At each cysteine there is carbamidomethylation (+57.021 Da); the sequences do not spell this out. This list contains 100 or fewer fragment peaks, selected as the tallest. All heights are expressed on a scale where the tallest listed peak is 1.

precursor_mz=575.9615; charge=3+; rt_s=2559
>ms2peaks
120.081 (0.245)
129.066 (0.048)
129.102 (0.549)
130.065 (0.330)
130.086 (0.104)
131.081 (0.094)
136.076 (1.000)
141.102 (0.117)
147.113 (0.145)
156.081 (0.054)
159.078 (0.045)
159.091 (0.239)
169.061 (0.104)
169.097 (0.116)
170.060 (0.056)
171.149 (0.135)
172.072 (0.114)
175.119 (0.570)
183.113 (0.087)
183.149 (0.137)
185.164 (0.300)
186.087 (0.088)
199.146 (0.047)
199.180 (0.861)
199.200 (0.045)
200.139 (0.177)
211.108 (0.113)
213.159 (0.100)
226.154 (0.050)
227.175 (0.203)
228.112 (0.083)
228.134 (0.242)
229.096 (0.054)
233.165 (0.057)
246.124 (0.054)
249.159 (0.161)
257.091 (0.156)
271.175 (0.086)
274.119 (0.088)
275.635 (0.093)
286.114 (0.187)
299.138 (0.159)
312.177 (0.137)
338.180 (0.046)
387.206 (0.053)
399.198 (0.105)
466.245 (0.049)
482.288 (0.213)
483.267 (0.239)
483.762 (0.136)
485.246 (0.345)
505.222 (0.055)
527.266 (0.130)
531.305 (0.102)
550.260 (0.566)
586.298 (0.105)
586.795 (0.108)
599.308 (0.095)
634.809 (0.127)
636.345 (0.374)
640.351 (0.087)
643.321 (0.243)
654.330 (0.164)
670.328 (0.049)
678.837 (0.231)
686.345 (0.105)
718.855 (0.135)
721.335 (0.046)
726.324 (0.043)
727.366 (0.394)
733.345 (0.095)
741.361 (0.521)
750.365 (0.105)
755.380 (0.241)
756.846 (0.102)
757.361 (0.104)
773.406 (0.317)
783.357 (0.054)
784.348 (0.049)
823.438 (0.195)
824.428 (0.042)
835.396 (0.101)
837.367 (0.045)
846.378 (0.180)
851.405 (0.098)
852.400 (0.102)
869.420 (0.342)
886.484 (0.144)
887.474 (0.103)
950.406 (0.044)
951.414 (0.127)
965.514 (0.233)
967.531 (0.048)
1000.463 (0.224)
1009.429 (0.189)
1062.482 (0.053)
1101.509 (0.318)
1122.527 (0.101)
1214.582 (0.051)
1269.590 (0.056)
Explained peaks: y1 175.119, y2 312.177, y6 654.330, y7 741.361, y8 869.420, y9 1000.463, y10 1101.509, y11 1214.582, b2 227.175, y8-H2O 851.405, y8-NH3 852.400, a2 199.180, int. NGN 286.114, int. INGN 399.198
Ranking:
#1 LINGNLTMQSGDGIHR (confidence 99%)
Monoisotopic mass: 1724.8628 Da
Backbone bonds with an ion: 9 of 15
Stretches of unproven order: N3-N5, G11-I14

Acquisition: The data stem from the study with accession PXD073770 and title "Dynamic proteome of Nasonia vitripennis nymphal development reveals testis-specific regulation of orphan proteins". The material is from Nasonia vitripennis. Enzymatic digestion was performed using trypsin. Mass spectrometer used: Q Exactive HF.